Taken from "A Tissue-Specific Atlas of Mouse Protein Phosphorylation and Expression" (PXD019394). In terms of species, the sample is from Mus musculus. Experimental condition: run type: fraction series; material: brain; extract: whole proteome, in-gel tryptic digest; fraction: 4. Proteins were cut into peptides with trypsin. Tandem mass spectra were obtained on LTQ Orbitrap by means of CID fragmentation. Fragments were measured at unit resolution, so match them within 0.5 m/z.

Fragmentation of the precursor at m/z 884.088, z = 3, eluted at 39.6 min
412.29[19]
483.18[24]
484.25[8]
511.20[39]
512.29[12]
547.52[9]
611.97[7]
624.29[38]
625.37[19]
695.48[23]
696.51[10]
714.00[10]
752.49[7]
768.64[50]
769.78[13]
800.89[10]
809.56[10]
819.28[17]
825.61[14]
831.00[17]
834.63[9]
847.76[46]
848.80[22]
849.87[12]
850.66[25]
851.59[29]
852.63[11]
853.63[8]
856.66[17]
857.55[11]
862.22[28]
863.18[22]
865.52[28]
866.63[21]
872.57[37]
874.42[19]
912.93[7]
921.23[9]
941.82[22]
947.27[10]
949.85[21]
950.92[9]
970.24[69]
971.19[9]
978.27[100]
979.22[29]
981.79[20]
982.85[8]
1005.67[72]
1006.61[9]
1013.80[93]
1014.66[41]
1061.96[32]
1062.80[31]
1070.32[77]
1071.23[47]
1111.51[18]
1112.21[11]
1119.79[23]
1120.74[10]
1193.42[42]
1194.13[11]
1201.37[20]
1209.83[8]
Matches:
1. QHYVLAGGMGTPSEEEPSRPSPAPR | 90%
Modified residues: none
Formula: C113H176N34O38S
Monoisotopic mass: 2649.2605 Da
Share of listed intensity explained: 39%
Bonds covered: 13 of 24
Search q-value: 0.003
Protein: Huntingtin-interacting protein 1-related protein (Hip1r, Q9JKY5)
Residues: 1007-1031
Species: Mus musculus
Neutral mass: 2649.242 Da
Stretches of unproven order: Q1-H2, P12-E14, E16-R19, P20-R25
Peak assignments: {"511.20": "b4-NH3", "512.29": "b4-NH3 isotope", "547.52": "y10^2+", "611.97": "y11^2+", "624.29": "y6", "625.37": "y6 isotope", "752.49": "b7-NH3", "768.64": "y14^2+", "819.28": "y15^2+", "847.76": "y16^2+", "912.93": "y17^2+", "941.82": "y18^2+", "970.24": "y19^2+", "1005.67": "y20^2+", "1013.80": "b19^2+", "1061.96": "y21^2+", "1111.51": "y22^2+", "1193.42": "y23^2+"}